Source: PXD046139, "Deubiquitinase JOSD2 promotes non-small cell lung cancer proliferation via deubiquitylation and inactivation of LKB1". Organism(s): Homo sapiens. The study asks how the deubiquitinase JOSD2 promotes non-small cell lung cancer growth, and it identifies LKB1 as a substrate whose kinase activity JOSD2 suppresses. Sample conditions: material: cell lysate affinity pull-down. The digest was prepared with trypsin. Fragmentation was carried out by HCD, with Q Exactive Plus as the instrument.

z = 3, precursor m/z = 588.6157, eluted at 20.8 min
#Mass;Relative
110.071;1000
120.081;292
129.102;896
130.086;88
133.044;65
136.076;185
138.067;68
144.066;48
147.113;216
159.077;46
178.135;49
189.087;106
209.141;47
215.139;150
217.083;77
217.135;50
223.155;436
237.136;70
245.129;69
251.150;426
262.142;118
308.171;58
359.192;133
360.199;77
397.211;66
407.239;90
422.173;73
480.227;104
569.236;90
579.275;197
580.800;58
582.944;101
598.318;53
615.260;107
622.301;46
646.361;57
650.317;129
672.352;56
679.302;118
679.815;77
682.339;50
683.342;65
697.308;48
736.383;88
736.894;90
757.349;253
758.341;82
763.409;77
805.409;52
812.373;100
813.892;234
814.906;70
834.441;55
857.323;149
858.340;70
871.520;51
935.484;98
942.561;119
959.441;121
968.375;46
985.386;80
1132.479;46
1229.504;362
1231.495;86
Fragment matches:
  147.113 y1+ +K
  262.142 y2+ +D
  422.173 y3+ +C[Carbamidomethyl]
  569.236 y4+ +F
  697.308 y5+ +Q
  857.323 y6+ +C[Carbamidomethyl]
  985.386 y7+ +Q
  1229.504 y9+ +PF
  615.260 y9++
  679.302 y10++ +K
  757.349 y12++ +GV
  813.892 y13++ +L
  251.150 b2+ +HL
  308.171 b3+ +G
  407.239 b4+ +V
  129.102 y1-H2O+
  130.086 y1-NH3+
  223.155 a2+
  582.944 p-NH3+++
  217.135 internal PF-CO
  245.129 internal PF
  110.071 Imm-H
  120.081 Imm-F
  133.044 Imm-C(cam)
Interpretation: HLGVKPFQC[Carbamidomethyl]QFC[Carbamidomethyl]DK (99%)
Mods: carbamidomethylation on C9 and carbamidomethylation on C12; Elemental formula: C78H118N22O21S2; Cleavages seen: 12 of 13; Protein: Zinc finger and BTB domain-containing protein 11 (ZBTB11, O95625); Residues: 788-801; Organism: Homo sapiens